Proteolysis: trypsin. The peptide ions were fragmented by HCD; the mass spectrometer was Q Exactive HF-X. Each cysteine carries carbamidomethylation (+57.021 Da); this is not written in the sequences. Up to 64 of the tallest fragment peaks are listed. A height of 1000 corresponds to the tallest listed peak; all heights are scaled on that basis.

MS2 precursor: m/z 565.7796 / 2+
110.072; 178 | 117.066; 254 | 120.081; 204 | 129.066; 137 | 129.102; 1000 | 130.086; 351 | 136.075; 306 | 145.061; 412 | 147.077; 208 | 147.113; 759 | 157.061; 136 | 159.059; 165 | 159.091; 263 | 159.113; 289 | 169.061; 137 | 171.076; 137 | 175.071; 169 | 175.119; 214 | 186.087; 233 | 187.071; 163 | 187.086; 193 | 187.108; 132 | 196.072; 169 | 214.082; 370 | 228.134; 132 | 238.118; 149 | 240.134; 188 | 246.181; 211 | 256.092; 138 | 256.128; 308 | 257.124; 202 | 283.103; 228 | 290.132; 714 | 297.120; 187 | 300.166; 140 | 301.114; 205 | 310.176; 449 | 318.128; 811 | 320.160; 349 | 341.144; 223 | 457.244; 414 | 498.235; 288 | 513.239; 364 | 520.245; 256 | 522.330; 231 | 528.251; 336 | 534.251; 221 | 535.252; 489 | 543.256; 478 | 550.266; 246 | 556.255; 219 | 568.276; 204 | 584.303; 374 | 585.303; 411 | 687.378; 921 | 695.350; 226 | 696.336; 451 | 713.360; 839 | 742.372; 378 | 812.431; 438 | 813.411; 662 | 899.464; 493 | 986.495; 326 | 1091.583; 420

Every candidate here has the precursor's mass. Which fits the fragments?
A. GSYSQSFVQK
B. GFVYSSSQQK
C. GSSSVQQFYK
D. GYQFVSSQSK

Candidate C.

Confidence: almost certain
Peaks accounted for: y_1-18 = 129.102; y_5 = 713.360; y_1 = 147.113; y_7 = 899.464; y_5-17 = 696.336; y_2 = 310.176; y_6 = 812.431; y_3 = 457.244; b_2 = 145.061; y_4 = 585.303; b_3-18 = 214.082; y_1-17 = 130.086; y_8 = 986.495; imm(Y) = 136.075; a_2 = 117.066; b_4-18 = 301.114; y_4-17 = 568.276; imm(F) = 120.081